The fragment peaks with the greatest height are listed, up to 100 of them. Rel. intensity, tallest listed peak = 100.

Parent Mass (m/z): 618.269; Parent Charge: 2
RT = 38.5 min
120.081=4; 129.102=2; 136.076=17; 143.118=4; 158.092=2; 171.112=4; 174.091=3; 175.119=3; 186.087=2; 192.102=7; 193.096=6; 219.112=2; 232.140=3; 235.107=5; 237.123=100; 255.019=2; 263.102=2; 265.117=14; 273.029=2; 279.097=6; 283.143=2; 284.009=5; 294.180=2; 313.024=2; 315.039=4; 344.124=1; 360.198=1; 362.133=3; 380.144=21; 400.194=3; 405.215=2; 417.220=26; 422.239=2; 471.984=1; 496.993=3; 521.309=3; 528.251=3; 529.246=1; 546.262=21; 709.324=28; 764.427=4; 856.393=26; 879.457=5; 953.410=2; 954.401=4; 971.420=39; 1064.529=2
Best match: TYDFYEGQGR, almost certain
PTMs: none
Formula: C55H74N14O19
Calculated monoisotopic mass: 1234.5255 Da
Explained intensity: 82%
Bonds covered: 8 of 9
Protein match: Uridine phosphorylase 2 (UPP2, O95045)
Order not fixed by the main ion series: T1-Y2
Explained peaks: 175.119 y1+, 232.140 y2+, 360.198 y3+, 417.220 y4+, 546.262 y5+, 709.324 y6+, 856.393 y7+, 971.420 y8+, 265.117 b2+, 380.144 b3+, 158.092 y1-NH3+, 400.194 y4-NH3+, 528.251 y5-H2O+, 953.410 y8-H2O+, 954.401 y8-NH3+, 362.133 b3-H2O+, 237.123 a2+, 186.087 internal GQ, 235.107 internal DF-CO, 263.102 internal DF, 279.097 internal YD, 120.081 imm(F), 136.076 imm(Y)

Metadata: Organism(s): Homo sapiens. Fragmentation by HCD.